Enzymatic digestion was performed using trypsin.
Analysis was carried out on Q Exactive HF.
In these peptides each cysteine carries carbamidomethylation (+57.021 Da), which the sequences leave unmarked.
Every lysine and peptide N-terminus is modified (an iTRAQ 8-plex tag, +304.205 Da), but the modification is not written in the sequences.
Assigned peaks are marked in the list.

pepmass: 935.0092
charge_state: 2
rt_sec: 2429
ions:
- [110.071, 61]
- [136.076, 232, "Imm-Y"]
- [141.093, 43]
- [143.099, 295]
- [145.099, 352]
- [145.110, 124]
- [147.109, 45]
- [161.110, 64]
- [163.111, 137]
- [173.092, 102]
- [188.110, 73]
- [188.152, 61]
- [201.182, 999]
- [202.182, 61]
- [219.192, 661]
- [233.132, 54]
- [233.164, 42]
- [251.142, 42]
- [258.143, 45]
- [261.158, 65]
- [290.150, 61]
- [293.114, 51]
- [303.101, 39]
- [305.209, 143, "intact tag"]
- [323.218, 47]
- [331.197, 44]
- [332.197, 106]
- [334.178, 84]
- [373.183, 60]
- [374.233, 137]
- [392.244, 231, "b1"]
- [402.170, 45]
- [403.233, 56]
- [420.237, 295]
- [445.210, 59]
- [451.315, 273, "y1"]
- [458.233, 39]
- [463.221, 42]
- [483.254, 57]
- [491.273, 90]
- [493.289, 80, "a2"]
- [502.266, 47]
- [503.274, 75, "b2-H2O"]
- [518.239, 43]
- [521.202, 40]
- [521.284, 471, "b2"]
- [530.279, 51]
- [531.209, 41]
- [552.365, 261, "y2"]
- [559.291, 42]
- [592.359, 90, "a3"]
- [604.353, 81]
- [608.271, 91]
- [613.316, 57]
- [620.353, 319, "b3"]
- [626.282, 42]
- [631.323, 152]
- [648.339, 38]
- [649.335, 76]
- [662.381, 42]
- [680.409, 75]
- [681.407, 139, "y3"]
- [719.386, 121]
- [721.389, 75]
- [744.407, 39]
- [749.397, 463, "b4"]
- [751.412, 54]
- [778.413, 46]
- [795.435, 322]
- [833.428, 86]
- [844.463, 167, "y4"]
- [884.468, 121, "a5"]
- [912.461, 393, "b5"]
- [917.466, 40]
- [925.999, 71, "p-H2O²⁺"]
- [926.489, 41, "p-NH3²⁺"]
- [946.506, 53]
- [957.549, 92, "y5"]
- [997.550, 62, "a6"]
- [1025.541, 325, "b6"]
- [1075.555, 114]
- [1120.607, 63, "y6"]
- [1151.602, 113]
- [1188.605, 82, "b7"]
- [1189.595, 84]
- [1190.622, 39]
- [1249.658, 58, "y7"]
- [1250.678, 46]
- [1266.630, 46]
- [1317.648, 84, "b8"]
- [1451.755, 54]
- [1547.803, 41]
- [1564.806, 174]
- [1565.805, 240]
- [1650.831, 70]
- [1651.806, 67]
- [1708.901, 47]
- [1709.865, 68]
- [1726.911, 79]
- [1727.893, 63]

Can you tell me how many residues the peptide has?
10 residues long.

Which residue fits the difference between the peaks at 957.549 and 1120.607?
The gap amounts to 163.058; the matching residue is tyrosine (Y) at residue mass 163.063.

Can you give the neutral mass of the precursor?
The value is 1868.004 Da, the product of (m/z − 1.00728) and 2.

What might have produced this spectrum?
- SEVEYLYETK 99%

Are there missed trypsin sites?
Missed cleavages: none.

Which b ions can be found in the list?
b1, b2, b3, b4, b5, b6, b7 and b8.

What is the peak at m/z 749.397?
m/z 749.397 is b4: the first 4 residues (SEVE), charge 1+.